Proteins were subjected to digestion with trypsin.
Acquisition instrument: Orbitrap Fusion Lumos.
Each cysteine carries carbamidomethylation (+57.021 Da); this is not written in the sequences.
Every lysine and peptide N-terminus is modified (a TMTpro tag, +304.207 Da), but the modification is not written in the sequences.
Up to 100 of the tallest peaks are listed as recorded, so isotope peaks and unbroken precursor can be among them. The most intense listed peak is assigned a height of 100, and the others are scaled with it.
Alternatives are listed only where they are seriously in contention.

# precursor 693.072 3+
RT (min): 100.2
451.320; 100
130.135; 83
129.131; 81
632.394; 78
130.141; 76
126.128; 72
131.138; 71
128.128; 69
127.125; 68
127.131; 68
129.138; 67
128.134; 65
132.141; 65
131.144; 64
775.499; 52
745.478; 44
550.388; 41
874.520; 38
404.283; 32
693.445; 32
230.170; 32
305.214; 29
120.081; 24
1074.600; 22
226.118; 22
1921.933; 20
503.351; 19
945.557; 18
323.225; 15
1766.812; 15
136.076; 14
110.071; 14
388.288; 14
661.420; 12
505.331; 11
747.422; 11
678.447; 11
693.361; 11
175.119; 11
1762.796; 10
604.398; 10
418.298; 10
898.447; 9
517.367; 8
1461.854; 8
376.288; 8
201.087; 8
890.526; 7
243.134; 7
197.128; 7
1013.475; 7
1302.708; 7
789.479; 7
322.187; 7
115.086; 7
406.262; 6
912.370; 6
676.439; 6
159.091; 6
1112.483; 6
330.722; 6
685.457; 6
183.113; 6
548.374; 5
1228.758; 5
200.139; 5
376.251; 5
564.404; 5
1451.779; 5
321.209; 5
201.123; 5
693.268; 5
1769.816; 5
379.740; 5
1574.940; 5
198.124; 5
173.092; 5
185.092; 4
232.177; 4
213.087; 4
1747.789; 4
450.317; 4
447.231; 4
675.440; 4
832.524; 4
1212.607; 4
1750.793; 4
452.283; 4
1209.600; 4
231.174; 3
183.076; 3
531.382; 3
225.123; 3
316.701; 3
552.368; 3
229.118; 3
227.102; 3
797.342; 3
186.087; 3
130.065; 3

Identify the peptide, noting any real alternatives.
VVEIEAEIDPQVK
Match confidence: confident, 99%
Not ruled out: nothing close

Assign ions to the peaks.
[(126.13, "tag reporter"), (127.13, "tag reporter"), (127.13, "tag reporter"), (128.13, "tag reporter"), (128.13, "tag reporter"), (129.13, "tag reporter"), (129.14, "tag reporter"), (130.14, "tag reporter"), (130.14, "tag reporter"), (131.14, "tag reporter"), (131.14, "tag reporter"), (132.14, "tag reporter"), (173.09, "int. EA-CO"), (183.08, "int. EA-H2O"), (185.09, "int. DP-CO"), (198.12, "int. PQ-CO"), (201.09, "int. EA"), (201.12, "int. VE-CO"), (213.09, "int. DP"), (225.12, "int. EI-H2O"), (226.12, "int. PQ"), (229.12, "int. VE"), (243.13, "int. EI"), (305.21, "tag ion"), (376.29, "a1"), (379.74, "y4-NH3++"), (404.28, "b1"), (451.32, "y1"), (503.35, "b2"), (550.39, "y2"), (604.40, "a3"), (632.39, "b3"), (661.42, "y3-NH3"), (678.45, "y3"), (745.48, "b4"), (775.50, "y4"), (874.52, "b5"), (890.53, "y5"), (945.56, "b6"), (1074.60, "b7"), (1302.71, "b9")]